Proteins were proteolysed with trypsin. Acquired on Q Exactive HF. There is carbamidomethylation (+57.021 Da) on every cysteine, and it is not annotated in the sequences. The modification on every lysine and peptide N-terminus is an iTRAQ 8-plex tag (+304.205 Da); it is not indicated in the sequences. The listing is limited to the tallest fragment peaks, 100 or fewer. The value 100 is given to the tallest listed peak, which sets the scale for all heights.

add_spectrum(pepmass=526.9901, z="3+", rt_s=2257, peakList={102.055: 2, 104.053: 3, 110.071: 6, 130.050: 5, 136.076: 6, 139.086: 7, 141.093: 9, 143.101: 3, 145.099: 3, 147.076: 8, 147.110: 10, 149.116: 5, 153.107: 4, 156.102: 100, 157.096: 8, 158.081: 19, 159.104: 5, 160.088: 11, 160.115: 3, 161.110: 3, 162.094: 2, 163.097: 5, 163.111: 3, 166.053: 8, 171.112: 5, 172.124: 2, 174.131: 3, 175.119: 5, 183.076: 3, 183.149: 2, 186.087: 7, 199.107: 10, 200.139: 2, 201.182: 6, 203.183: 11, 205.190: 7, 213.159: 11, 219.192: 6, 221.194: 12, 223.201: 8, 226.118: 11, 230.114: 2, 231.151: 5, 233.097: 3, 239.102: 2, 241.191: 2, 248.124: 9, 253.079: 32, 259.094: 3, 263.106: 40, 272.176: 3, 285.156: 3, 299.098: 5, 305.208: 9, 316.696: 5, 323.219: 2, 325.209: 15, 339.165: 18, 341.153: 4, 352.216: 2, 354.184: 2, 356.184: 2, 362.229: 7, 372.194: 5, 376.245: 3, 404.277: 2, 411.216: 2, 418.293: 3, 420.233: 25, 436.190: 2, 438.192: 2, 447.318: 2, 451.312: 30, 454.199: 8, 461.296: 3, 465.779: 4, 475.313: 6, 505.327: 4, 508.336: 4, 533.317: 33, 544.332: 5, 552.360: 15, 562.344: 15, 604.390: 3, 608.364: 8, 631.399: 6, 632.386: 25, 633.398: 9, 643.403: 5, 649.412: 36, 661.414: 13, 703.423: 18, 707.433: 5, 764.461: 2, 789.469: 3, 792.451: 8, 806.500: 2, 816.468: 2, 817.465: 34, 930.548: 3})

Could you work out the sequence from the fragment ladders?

Neutral mass 1577.948 Da (precursor m/z 526.9901, 3+).

y-ion ladder, read starting at the C-terminus, from H2O plus a proton (19.018):
y1 451.312: +432.294 = K(+304.21)
y2 552.360: +101.048 = T
y3 649.412: +97.052 = P
Step from the final y ion to the whole peptide (MH+): 929.54 = a stretch of undetermined residues

The b series goes from the N-terminus, and its starting value is a proton (1.007):
b1 420.233: +419.226 = D with the terminal +304.21
b2 533.317: +113.084 = L/I
b3 632.386: +99.069 = V
b4 703.423: +71.037 = A
b5 817.465: +114.042 = N
b6 930.548: +113.083 = L/I
Between the last b ion and the whole peptide (MH+ - H2O): 630.40 = a stretch of undetermined residues

The peptide assignment is DIVANLPTK, for which the calculated mass is 1577.960 Da. The masses do not tell L from I, so that choice is not read from the ladders.

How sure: almost certain
Labelled peaks: y1 +K = 451.312; y2 +T = 552.360; y3 +P = 649.412; y3++ = 325.209; b1 +D = 420.233; b2 +I = 533.317; b3 +V = 632.386; b4 +A = 703.423; b5 +N = 817.465; b6 +L = 930.548; y3-H2O = 631.399; y3-NH3++ = 316.696; y6-NH3++ = 465.779; a2 = 505.327; a3 = 604.390; a5 = 789.469; whole tag = 305.208